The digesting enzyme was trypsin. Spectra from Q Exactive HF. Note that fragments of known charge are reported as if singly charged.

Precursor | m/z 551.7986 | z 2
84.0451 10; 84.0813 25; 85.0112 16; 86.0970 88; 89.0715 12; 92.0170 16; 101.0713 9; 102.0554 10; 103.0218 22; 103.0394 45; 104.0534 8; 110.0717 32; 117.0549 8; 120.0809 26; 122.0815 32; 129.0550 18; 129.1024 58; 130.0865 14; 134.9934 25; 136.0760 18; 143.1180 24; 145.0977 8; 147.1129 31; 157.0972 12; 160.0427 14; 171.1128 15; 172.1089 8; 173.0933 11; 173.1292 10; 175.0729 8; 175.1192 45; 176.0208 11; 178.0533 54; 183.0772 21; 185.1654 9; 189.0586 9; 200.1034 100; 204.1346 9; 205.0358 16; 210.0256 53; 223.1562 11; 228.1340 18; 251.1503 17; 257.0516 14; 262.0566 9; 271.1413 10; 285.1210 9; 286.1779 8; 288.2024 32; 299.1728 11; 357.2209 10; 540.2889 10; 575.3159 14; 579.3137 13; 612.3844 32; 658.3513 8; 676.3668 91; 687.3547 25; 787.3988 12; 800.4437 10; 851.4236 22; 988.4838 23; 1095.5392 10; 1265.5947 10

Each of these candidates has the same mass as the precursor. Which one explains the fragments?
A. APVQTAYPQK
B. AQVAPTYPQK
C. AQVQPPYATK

C fits best. How many b and y ions match? 1 for A, 3 for B and 5 for C.

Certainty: 99%
Assigned peaks: imm(Q-NH3) 84.0451, imm(K-NH3) 84.0813, imm(Q) 101.0713, y1-H2O 129.1024, y1-NH3 130.0865, imm(Y) 136.0760, y1 147.1129, a2 172.1089, b2-NH3 183.0772, b2 200.1034, b3 299.1728, y5 579.3137, y6-H2O 658.3513, y6 676.3668, y7-NH3 787.3988